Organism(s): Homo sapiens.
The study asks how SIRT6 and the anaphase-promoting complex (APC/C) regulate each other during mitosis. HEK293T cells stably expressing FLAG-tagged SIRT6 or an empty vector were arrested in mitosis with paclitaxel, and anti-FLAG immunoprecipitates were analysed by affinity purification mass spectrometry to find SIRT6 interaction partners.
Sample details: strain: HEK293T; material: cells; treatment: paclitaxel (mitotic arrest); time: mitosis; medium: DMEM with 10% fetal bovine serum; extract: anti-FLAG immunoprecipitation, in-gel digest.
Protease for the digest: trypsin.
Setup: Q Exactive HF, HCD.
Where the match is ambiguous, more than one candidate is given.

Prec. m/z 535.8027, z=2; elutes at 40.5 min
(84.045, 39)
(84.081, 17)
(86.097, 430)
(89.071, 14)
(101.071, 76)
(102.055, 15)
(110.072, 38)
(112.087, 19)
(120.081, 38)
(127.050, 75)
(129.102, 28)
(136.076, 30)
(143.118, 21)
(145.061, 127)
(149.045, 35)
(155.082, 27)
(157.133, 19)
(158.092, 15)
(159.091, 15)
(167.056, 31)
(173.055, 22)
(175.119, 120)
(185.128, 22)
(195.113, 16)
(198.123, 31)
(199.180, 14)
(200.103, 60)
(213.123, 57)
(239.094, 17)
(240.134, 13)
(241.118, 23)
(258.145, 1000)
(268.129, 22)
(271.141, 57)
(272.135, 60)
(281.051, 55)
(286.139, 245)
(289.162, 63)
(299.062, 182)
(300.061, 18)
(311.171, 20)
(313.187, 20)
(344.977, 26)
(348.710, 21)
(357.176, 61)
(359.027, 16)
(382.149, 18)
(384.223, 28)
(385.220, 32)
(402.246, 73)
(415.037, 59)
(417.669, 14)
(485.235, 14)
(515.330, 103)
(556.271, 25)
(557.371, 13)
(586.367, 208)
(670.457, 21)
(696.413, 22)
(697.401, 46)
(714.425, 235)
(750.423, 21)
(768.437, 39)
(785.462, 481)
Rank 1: (cam)-DLAQALINR 75% or D(cam)LAQALINR 15%
Measured neutral mass: 1069.591 Da
Assignments (best match): 258.145: a2, 785.462: y7, 86.097: immonium L/I, 286.139: b2, 714.425: y6, 586.367: y5, 145.061: a1, 175.119: y1, 515.330: y4, 101.071: immonium Q, 402.246: y3, 289.162: y2, 357.176: b3, 200.103: internal-AQ, 272.135: y2-NH3, 271.141: internal-AQA, 697.401: y6-NH3, 768.437: y7-NH3, 84.045: immonium Q-NH3, 385.220: y3-NH3, 384.223: internal-LAQA, 556.271: b5, 173.055: b1, 268.129: b2-H2O, 185.128: internal-LA, 313.187: internal-LAQ, 157.133: internal-LA-CO, 112.087: immonium R-NH3, 158.092: y1-NH3, 485.235: b4